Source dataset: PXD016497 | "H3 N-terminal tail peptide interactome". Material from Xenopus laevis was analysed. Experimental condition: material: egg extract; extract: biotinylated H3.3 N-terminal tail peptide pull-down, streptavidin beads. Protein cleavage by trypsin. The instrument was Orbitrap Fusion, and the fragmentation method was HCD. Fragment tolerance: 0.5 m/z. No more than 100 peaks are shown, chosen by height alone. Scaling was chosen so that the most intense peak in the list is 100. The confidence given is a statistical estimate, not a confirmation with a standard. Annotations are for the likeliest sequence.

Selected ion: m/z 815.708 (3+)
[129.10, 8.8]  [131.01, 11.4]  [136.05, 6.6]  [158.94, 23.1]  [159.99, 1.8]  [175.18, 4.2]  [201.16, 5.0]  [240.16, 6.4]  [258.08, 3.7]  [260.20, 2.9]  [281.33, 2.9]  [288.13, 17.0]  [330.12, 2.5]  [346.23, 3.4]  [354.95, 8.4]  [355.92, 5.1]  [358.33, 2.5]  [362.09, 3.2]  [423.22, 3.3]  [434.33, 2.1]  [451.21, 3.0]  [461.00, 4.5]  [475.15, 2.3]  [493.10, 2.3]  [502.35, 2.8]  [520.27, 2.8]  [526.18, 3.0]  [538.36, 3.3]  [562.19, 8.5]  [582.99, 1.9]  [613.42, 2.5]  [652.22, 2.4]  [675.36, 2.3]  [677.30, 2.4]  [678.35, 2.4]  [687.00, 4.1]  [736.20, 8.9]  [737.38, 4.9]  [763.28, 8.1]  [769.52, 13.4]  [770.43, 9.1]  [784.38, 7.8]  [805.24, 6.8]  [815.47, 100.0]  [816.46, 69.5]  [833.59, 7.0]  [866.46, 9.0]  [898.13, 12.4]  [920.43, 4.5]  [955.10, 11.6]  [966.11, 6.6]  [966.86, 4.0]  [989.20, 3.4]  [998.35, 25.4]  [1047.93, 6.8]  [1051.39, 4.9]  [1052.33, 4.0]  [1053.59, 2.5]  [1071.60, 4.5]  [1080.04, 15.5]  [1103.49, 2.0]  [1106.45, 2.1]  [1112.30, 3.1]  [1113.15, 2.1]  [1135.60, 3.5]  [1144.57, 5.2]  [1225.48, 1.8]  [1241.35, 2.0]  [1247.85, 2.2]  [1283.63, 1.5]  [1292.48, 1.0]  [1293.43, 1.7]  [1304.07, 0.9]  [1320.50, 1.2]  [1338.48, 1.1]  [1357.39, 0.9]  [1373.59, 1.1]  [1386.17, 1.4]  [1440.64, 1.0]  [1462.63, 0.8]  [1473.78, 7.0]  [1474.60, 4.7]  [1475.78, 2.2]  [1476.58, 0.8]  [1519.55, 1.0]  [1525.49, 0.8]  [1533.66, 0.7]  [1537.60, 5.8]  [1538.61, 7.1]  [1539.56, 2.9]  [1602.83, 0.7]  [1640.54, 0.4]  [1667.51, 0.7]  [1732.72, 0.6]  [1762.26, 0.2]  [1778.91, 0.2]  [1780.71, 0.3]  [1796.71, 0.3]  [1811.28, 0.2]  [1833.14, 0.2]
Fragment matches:
m/z 175.18: y1 +R
m/z 434.33: y3 +QM
m/z 562.19: y4 +K
m/z 677.30: y5 +D
m/z 805.24: y6 +Q
m/z 920.43: y7 +D
m/z 1051.39: y8 +M
m/z 526.18: y8 2+
m/z 582.99: y9 2+ +I
m/z 1293.43: y10 +E
m/z 1440.64: y11 +M(ox)
m/z 1537.60: y12 +P
m/z 769.52: y12 2+
m/z 833.59: y13 2+ +K
m/z 898.13: y14 2+ +E
m/z 998.35: y16 2+ +SI
m/z 158.94: b2 +SA
m/z 451.21: b4 +EY
m/z 538.36: b5 +S
m/z 1525.49: b13
m/z 1640.54: b14 +D
m/z 1519.55: y12-H2O
m/z 131.01: a2
m/z 288.13: b3 or y2-H2O
m/z 763.28: b13 2+ or y18 3+
m/z 136.05: Imm-Y
m/z 1052.33: y8 M+1
Peptide candidates:
1. SAEYSIEKPM(ox)EIMDQDKQMR	firm, 99%
Calculated mass: 2444.1022 Da
Bonds covered: 16 of 19
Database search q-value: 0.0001